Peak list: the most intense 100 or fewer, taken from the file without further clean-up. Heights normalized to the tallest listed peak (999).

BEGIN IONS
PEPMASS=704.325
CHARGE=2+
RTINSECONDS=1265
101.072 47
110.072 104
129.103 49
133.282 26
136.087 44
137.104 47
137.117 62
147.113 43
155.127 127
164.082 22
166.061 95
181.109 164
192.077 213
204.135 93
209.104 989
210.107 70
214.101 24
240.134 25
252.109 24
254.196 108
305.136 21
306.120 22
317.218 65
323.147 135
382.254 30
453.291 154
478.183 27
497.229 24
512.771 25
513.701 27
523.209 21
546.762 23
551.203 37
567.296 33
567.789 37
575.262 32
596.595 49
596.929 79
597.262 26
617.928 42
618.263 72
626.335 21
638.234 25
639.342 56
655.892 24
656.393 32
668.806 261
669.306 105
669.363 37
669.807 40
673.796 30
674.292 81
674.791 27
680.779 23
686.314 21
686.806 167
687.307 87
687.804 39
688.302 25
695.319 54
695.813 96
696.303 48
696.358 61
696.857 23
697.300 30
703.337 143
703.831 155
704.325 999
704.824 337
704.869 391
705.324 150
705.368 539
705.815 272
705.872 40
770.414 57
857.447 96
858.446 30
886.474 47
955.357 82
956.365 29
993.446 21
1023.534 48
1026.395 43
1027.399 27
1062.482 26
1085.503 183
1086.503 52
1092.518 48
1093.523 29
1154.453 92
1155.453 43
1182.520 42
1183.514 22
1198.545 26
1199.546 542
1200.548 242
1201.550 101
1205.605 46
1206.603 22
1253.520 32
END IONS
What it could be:
1) AHNC[+125.0477]STTDAQVK[+8.0142], probability 99%
Modifications: N-ethylmaleimide on C4 and a heavy SILAC label on K12; Chemical formula: C50[13C]6H90N16[15N]2O22S; Calculated mass: 1406.6340 Da; Matched intensity: 62%; Bonds covered: 10 of 11; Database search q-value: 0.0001; Precursor neutral mass: 1406.635 Da; Order taken from the database: T7-D8
Marked peaks:
y1 155.127
y2 254.196
y3 382.254
y4 453.291
y6 669.363
y7 770.414
y8 857.447
y9 1085.503
y10 1199.546
y11(2+) 668.806
b2 209.104
b3 323.147
b4 551.203
b5 638.234
b8 955.357
b8(2+) 478.183
b9 1026.395
b9(2+) 513.701
b10 1154.453
b11 1253.520
y1-H2O 137.117
y10-NH3 1182.520
b3-H2O 305.136
b3-NH3 306.120
b11-H2O(2+) 618.263
a2 181.109
a4 523.209
parent-H2O(2+) 695.319
parent-NH3(2+) 695.813
parent(2+) 704.325
HN internal 252.109
immonium Q 101.072
immonium H 110.072
b2 isotope 210.107
y11(2+) isotope 669.306
y11(2+) 2nd isotope 669.807
parent(2+) isotope 704.824
parent(2+) 2nd isotope 705.324
y8 isotope 858.446
b8 isotope 956.365
b9 isotope 1027.399
y9 isotope 1086.503
b10 isotope 1155.453
y10-NH3 isotope 1183.514
y10 isotope 1200.548
y10 2nd isotope 1201.550

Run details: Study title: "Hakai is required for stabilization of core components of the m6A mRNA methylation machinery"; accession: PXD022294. The origin of the sample is Drosophila melanogaster. Sample details: strain: S2R+; material: cells; silac mix: Hakai knockdown (heavy) vs lacZ control knockdown (light), forward. The protease used was trypsin. The spectra come from Q Exactive Plus, and fragmentation was by HCD.